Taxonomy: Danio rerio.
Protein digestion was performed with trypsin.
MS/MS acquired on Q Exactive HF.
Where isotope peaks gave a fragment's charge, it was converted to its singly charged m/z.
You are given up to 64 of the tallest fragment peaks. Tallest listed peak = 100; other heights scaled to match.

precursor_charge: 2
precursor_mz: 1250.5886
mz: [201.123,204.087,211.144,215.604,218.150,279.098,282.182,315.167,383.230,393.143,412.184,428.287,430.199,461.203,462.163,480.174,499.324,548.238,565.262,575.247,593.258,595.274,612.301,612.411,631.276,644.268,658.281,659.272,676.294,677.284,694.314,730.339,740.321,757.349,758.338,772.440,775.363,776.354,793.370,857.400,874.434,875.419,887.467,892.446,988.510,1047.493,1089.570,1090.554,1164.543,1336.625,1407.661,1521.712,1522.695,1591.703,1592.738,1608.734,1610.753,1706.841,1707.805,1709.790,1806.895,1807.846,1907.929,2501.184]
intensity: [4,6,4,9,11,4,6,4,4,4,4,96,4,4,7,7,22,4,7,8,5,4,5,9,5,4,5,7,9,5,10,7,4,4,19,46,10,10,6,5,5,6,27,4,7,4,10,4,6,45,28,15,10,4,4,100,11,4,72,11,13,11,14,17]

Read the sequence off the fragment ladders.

The precursor m/z of 1250.5886 at charge 2+ translates to a neutral mass of 2499.163 Da.

With water plus a proton (19.018) as the starting point, the y ladder from the C-terminus reads:
y2 218.150: +199.132 = maybe A + K; order not shown
y4 428.287: +210.137 = maybe L/I + P; order not shown
y5 499.324: +71.037 = A
y6 612.411: +113.087 = L/I
y7 772.440: +160.029 = C(+57.02)
y8 887.467: +115.027 = maybe D
y9 988.510: +101.043 = T
y10 1089.570: +101.060 = T
y12 1336.625: +247.055 = maybe C(+57.02) + S; order not shown
y13 1407.661: +71.036 = A
y14 1521.712: +114.051 = N
y15 1608.734: +87.022 = S
y16 1707.805: +99.071 = V
y18 1907.929: +200.124 = maybe L/I + S, or T + V; order not shown
Interval from the last y ion to the full peptide (MH+): 592.24 = an open gap

b fragments, read from the N-terminus, starting with one proton (1.007):
b2 279.098: +278.091 = maybe D + Y, or F + M, or M + M(+15.99); order not shown
b3 393.143: +114.045 = N
b4 480.174: +87.031 = S
b5 593.258: +113.084 = L/I
b6 694.314: +101.056 = T
b7 793.370: +99.056 = V
b8 892.446: +99.076 = V
b(n) 1164.543: +272.097 = an open gap

Together the steps give (278.091 Da)NSLTVVSNA(247.055 Da)TT(115.027 Da)C[Carbamidomethyl]LA(210.137 Da)(199.132 Da), with each open stretch written as its mass. Mass does not tell L from I, so L stands for either.

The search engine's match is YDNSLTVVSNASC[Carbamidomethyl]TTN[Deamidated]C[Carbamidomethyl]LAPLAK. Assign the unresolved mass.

Gap 278.091 -> YD (278.090)
Gap 247.055 -> SC[Carbamidomethyl] (247.063)
Gap 115.027 -> N[Deamidated] (115.027)
Gap 210.137 -> PL (210.137)
Gap 199.132 -> AK (199.132)
Whole peptide: calculated 2499.162 Da, measured 2499.163.

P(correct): 99%
Fragment annotation: 201.123 [y2-NH3], 211.144 [int. PL], 218.150 [y2], 279.098 [b2], 282.182 [int. LAP], 315.167 [int. NSL], 393.143 [b3], 428.287 [y4], 462.163 [b4-H2O], 480.174 [b4], 499.324 [y5], 565.262 [a5], 575.247 [b5-H2O], 593.258 [b5], 612.411 [y6], 676.294 [b6-H2O], 677.284 [b6-NH3], 694.314 [b6], 772.440 [y7], 775.363 [b7-H2O], 776.354 [b7-NH3], 793.370 [b7], 874.434 [b8-H2O], 875.419 [b8-NH3], 887.467 [y8], 892.446 [b8], 988.510 [y9], 1089.570 [y10], 1164.543 [b11], 1336.625 [y12], 1407.661 [y13], 1521.712 [y14], 1591.703 [y15-NH3], 1608.734 [y15], 1707.805 [y16], 1806.895 [y17], 1907.929 [y18]